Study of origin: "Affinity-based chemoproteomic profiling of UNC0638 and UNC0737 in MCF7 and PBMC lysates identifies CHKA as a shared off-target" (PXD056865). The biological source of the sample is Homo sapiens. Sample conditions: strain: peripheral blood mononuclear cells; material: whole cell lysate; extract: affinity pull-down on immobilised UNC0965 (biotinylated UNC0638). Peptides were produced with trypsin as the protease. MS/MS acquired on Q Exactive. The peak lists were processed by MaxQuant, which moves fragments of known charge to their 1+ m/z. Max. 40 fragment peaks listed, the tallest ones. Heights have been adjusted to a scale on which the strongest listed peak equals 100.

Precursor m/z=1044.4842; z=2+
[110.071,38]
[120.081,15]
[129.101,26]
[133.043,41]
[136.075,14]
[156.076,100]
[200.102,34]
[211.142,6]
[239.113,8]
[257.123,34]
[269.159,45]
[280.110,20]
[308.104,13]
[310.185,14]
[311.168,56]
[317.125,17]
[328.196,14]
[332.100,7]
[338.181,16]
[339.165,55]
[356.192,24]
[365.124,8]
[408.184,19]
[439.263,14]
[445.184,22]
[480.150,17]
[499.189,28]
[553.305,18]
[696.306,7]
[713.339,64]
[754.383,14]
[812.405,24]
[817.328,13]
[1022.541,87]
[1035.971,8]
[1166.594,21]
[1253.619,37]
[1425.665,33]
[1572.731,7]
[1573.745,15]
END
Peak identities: imm(H) = 110.071 | imm(F) = 120.081 | imm(C(cam)) = 133.043 | y1 = 156.076 | b2 = 200.102 | internal-PL = 211.142 | b3-H2O = 239.113 | b3 = 257.123 | y2 = 269.159 | internal-C[Carbamidomethyl]F-CO = 280.110 | internal-C[Carbamidomethyl]F = 308.104 | internal-GVC[Carbamidomethyl] = 317.125 | a4 = 328.196 | internal-C[Carbamidomethyl]NG = 332.100 | b4-H2O = 338.181 | b4-NH3 = 339.165 | b4 = 356.192 | internal-C[Carbamidomethyl]FG = 365.124 | y4 = 439.263 | internal-C[Carbamidomethyl]NGL = 445.184 | internal-C[Carbamidomethyl]FGD = 480.150 | b5-NH3 = 499.189 | y5 = 553.305 | y6-NH3 = 696.306 | y6 = 713.339 | y7 = 812.405 | b8-H2O = 817.328 | y9 = 1022.541 | precursor-NH3++ = 1035.971 | y11 = 1166.594 | y12 = 1253.619 | y14 = 1425.665 | y15 = 1572.731
Likeliest peptide: QAGVC[Carbamidomethyl]FGDSGSPLVC[Carbamidomethyl]NGLIH
Confidence: confident, 99%
Other candidates: none
Formula: C88H138N26O29S2
Calculated monoisotopic mass: 2086.9564 Da
Error: -1.2 ppm
Share of listed intensity explained: 85%
Source protein: Neutrophil elastase (ELANE, P08246)
Peptide ends: one end was not made by the enzyme